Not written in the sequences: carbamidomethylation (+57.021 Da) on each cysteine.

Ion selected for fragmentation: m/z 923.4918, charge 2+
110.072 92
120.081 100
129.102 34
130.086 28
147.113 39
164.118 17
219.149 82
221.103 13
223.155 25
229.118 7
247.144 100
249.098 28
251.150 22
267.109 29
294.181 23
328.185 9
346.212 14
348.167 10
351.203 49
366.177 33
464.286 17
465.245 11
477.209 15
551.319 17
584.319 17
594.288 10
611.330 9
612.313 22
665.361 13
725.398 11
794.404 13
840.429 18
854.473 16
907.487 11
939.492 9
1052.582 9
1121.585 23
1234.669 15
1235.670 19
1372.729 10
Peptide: VFVEHIDVLENSLGFK
Match confidence: 99%
Modifications: none | Molecular formula: C86H132N20O25 | Explained intensity: 91% | Backbone bonds with an ion: 13 of 15 | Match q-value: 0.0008 | Source protein: Lipocalin/cytosolic fatty-acid binding domain-containing protein (Mup4-ps5, M0R620) | Location: 58-73 | Measured neutral mass: 1844.969 Da
Peaks accounted for:
110.072 → imm H
120.081 → imm F
129.102 → y1-H2O
130.086 → y1-NH3
147.113 → y1
219.149 → a2
223.155 → internal HI-CO
229.118 → internal VE
247.144 → b2
249.098 → internal EH-H2O
251.150 → internal HI
267.109 → internal EH
294.181 → y2
328.185 → internal IDV
346.212 → b3
348.167 → internal VEH-H2O
351.203 → y3
366.177 → internal VEH
464.286 → y4
465.245 → internal HIDV
551.319 → y5
584.319 → a5
612.313 → b5
665.361 → y6
725.398 → b6
794.404 → y7
840.429 → b7
907.487 → y8
939.492 → b8
1052.582 → b9
1121.585 → y10
1234.669 → y11
1235.670 → y11 isotope

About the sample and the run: The material is from Rattus norvegicus. Experimental condition: method: nanoLC-MS/MS, data-dependent acquisition, label-free. Protease: trypsin.